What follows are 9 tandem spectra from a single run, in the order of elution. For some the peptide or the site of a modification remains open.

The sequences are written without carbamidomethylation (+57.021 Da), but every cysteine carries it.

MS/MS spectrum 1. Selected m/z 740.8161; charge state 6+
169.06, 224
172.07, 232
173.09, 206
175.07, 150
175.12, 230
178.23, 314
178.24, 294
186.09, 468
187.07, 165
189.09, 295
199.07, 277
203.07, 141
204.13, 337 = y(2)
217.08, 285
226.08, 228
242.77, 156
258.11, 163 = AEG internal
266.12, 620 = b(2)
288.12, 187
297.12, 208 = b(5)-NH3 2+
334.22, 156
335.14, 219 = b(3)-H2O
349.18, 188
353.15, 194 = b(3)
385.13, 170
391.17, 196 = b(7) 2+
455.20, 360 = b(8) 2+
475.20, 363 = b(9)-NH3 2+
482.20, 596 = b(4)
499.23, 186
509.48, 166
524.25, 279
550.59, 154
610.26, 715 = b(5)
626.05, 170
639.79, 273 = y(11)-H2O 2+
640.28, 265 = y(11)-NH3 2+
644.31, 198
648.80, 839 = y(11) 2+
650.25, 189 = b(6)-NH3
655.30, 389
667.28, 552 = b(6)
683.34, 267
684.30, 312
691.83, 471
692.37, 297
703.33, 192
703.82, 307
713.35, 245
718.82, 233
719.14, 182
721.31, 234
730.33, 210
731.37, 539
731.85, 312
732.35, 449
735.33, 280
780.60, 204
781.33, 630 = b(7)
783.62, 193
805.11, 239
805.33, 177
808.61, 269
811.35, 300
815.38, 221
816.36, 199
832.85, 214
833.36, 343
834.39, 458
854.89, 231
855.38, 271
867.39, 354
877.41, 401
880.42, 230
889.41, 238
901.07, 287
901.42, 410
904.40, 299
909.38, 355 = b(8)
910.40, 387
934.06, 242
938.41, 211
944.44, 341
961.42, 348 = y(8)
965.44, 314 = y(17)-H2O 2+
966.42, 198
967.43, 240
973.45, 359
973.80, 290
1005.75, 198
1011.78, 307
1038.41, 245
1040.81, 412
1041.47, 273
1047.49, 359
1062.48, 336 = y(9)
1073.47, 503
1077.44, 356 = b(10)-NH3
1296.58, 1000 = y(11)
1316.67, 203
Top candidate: HQSEQGNQGQES[Phospho]DSEAEGEDKAAGSKEHIPHTEQQDQEGK (0.35); HQSEQGNQGQESDSEAEGEDKAAGS[Phospho]KEHIPHTEQQDQEGK (0.30); HQSEQGNQGQESDS[Phospho]EAEGEDKAAGSKEHIPHTEQQDQEGK (0.25)
Positional isomers that this scan does not fully resolve.

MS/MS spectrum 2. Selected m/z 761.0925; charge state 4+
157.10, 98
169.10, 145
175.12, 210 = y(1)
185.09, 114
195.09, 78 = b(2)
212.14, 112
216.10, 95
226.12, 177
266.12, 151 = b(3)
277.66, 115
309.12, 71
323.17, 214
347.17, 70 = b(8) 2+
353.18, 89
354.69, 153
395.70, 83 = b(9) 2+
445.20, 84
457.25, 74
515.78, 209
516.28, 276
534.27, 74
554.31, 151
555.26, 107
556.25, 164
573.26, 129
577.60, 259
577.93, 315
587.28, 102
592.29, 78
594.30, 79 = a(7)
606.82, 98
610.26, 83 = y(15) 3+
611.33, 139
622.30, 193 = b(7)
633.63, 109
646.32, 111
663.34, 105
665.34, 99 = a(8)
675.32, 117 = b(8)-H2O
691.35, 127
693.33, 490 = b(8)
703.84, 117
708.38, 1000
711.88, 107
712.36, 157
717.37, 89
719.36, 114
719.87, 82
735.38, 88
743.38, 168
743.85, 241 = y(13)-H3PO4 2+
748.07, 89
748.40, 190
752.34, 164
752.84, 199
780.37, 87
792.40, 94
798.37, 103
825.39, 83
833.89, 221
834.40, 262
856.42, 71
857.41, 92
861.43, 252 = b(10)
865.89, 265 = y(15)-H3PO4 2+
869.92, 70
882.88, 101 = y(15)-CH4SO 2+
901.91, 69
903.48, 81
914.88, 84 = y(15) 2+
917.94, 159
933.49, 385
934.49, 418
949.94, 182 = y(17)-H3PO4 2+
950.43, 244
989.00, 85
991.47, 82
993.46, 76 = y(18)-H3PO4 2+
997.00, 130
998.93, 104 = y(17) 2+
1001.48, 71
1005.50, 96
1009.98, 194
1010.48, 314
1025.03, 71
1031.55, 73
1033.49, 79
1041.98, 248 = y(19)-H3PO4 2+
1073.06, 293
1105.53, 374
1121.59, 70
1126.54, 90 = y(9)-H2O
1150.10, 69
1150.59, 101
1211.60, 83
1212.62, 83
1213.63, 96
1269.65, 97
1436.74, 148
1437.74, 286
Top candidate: GHAPSTAAPAPSPAPM[Oxidation]S[Phospho]SSVQSDEERQPR (0.25); GHAPSTAAPAPSPAPM[Oxidation]SS[Phospho]SVQSDEERQPR (0.25); GHAPSTAAPAPSPAPM[Oxidation]SSSVQS[Phospho]DEERQPR (0.20); GHAPSTAAPAPSPAPM[Oxidation]SSS[Phospho]VQSDEERQPR (0.15)
Positional isomers that this scan does not fully resolve.
Probably co-isolated: QTSQQPAGPPAQQRPPPQGGPPQPGPGPQR (4+), giving b(4) 445.20, y(4) 457.25, y(5) 554.31, b(5) 573.26, y(6) 611.33, y(7) 708.38, y(9) 933.49

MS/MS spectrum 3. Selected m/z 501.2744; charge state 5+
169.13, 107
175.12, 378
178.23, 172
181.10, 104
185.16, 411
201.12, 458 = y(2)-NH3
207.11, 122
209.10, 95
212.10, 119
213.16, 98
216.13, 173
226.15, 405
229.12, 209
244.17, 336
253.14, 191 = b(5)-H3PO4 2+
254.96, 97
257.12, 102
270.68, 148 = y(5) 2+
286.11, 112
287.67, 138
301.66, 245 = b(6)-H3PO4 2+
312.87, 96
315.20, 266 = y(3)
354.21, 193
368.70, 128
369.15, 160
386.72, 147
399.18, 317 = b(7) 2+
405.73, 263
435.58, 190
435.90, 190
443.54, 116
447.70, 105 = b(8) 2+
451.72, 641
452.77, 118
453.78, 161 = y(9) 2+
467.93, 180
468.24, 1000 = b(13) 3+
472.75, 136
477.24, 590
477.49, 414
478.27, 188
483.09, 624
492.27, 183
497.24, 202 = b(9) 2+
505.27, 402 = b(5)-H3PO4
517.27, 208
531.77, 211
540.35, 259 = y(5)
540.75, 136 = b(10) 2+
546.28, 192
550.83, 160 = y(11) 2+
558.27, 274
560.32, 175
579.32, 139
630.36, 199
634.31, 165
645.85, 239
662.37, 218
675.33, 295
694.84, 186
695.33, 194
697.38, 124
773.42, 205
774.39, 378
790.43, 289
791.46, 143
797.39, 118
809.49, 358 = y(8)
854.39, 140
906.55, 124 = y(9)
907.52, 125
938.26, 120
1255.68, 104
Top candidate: RAHGT[Phospho]PPPVSPKPPPPPTAPKPAK (0.90)
Precursor error: +1.9 ppm
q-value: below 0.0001
Order not shown by the fragments: R1-P7, P11-P13, P17-A19, P20-K21, P22-K24

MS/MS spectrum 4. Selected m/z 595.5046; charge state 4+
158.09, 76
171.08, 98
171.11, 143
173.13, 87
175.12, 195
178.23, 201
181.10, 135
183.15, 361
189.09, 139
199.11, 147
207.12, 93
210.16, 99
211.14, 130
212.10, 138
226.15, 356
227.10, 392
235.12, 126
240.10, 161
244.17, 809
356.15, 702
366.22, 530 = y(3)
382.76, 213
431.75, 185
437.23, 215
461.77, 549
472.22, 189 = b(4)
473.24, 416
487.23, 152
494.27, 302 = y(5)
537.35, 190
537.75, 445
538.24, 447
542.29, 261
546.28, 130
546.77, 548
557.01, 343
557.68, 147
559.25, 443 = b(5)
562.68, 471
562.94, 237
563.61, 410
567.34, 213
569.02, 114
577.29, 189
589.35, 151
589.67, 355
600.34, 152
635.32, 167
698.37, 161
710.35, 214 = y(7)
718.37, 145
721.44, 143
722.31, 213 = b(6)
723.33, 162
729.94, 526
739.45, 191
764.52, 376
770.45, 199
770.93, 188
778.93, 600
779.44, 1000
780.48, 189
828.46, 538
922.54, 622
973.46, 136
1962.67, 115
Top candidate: RAEDSYT[Phospho]SQHTSPESEGAPHL (0.30); RAEDSY[Phospho]TSQHTSPESEGAPHL (0.25); RAEDSYTS[Phospho]QHTSPESEGAPHL (0.20); RAEDSYTSQHTS[Phospho]PESEGAPHL (0.10)
Positional isomers that this scan does not fully resolve.

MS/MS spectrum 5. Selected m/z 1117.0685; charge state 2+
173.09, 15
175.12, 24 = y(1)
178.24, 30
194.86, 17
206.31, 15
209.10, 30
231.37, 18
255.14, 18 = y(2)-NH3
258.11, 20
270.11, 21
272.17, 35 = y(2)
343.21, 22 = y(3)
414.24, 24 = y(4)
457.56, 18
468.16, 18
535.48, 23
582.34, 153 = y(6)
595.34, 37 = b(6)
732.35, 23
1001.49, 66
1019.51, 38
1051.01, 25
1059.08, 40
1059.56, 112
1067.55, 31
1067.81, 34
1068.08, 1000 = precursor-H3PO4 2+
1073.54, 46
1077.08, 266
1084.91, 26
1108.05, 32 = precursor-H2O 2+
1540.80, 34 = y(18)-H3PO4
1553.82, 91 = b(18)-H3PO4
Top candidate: RAPAAQPPAAAAPSAVGS[Phospho]PAAAPR (0.75); RAPAAQPPAAAAPS[Phospho]AVGSPAAAPR (0.10)
Positional isomers that this scan does not fully resolve.

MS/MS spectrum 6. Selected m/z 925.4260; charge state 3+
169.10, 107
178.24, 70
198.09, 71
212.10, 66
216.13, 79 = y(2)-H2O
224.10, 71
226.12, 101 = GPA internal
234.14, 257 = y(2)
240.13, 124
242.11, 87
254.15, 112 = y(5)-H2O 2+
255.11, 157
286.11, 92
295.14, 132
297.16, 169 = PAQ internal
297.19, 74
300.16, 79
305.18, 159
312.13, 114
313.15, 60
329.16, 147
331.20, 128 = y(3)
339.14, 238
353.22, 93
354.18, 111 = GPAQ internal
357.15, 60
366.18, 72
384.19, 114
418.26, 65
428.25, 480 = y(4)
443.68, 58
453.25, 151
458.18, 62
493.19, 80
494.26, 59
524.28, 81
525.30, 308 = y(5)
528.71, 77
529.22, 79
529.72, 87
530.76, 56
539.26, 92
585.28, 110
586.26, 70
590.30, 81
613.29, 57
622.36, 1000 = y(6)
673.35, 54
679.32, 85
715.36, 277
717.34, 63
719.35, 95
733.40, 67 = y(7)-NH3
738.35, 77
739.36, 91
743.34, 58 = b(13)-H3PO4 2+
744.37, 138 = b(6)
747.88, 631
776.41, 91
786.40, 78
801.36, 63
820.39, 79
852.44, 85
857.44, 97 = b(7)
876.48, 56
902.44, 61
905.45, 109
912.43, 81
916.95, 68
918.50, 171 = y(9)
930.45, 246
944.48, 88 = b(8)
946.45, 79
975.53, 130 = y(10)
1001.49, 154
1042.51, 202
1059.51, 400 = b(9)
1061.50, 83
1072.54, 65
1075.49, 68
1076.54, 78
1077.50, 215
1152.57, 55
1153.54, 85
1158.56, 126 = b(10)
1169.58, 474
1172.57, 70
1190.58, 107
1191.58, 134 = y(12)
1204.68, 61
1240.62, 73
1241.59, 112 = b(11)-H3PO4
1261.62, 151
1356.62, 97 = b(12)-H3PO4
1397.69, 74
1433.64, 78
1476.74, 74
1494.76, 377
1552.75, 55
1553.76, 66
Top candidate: FPVREDLSDVT[Phospho]DEDTGPAQPPPPSK (0.95)
Precursor error: +2.8 ppm
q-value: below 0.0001
Order not shown by the fragments: F1-D6, T11-E13, D14-T15, P17-Q19, S24-K25

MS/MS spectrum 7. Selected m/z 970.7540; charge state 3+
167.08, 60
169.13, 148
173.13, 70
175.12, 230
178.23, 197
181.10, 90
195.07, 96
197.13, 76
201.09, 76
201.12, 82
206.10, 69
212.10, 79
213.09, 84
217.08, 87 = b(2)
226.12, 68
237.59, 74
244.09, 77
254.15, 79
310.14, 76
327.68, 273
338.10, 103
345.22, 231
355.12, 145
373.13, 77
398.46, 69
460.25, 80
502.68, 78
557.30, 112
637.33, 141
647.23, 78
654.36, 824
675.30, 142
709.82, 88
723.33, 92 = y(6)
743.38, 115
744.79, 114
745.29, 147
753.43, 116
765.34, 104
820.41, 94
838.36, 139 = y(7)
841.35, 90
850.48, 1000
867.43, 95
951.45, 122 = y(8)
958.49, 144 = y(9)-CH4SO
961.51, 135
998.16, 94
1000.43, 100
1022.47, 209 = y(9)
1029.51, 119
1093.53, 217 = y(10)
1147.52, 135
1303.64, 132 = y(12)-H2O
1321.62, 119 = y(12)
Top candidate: SEPSS[Phospho]PDHGSSAIEQDLAALDAEM[Oxidation]TQK (0.45); SEPSSPDHGSS[Phospho]AIEQDLAALDAEM[Oxidation]TQK (0.15); SEPS[Phospho]SPDHGSSAIEQDLAALDAEM[Oxidation]TQK (0.15); SEPSSPDHGS[Phospho]SAIEQDLAALDAEM[Oxidation]TQK (0.10)
Positional isomers that this scan does not fully resolve.

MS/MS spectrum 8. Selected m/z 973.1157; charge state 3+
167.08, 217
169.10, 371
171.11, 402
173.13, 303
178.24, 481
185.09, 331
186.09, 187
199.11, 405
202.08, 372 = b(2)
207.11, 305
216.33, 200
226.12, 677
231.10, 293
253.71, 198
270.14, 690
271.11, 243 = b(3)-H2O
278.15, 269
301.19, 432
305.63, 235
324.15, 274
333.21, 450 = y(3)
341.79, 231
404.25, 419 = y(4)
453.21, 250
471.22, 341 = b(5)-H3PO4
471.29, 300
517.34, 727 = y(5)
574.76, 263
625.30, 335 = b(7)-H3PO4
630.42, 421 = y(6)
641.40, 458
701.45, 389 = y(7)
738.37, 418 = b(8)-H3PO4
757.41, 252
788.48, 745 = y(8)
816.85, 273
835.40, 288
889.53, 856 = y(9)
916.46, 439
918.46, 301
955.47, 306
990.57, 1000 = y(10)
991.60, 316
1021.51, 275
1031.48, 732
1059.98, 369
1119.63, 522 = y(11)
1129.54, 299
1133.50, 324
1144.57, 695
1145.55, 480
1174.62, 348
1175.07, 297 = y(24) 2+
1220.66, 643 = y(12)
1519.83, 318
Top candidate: NSSLS[Phospho]PGLNTSNGDGSETETTSAILASVK (0.65); NSS[Phospho]LSPGLNTSNGDGSETETTSAILASVK (0.25)
Positional isomers that this scan does not fully resolve.

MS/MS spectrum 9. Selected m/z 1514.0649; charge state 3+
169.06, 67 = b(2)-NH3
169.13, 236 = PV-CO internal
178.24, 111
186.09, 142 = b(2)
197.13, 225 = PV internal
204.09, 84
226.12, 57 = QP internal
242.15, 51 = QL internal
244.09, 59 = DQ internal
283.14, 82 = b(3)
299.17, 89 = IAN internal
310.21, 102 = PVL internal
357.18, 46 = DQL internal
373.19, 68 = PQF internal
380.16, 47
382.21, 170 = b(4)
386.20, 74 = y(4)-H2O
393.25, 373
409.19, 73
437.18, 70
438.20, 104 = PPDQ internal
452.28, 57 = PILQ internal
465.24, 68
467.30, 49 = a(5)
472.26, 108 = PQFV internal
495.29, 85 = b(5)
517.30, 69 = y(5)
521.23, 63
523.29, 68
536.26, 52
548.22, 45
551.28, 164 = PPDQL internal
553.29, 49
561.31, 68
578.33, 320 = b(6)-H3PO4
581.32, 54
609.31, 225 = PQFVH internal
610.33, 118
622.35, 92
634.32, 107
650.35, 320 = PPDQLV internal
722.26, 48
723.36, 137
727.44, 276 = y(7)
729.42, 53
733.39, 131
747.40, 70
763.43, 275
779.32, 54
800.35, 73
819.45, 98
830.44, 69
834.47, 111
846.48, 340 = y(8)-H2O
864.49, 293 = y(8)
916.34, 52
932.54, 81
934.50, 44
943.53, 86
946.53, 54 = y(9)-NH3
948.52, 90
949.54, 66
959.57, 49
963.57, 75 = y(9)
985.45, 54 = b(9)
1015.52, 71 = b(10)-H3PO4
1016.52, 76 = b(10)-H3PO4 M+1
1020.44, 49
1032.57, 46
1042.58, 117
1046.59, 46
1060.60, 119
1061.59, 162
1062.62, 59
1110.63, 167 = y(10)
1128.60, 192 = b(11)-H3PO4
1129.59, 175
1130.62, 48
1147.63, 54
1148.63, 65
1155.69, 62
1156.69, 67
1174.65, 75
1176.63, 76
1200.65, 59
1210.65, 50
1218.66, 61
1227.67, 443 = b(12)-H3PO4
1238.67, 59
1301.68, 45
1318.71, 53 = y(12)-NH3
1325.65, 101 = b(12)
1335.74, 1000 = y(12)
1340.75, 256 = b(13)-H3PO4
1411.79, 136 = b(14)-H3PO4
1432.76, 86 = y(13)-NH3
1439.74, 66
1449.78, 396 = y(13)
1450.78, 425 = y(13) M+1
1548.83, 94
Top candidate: GQPVLT[Phospho]PPDQLVIANIDQSDFEGFS[Phospho]YVNPQFVHPILQSAV (0.70); GQPVLT[Phospho]PPDQLVIANIDQS[Phospho]DFEGFSYVNPQFVHPILQSAV (0.25)
Positional isomers that this scan does not fully resolve.

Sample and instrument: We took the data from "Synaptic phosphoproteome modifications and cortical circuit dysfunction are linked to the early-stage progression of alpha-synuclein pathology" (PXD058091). Sample: Mus musculus. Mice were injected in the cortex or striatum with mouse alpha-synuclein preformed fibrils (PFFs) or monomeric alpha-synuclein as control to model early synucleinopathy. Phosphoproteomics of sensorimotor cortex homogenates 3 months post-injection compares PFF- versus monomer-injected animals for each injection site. Recorded for this sample: strain: C57; material: sensorimotor cortex homogenate; treatment: alpha-synuclein preformed fibrils; time: 3 months post-injection; extract: phosphopeptide enrichment (PolyMAC). Protein digestion was performed with trypsin. These are HCD spectra acquired on Orbitrap Fusion Lumos.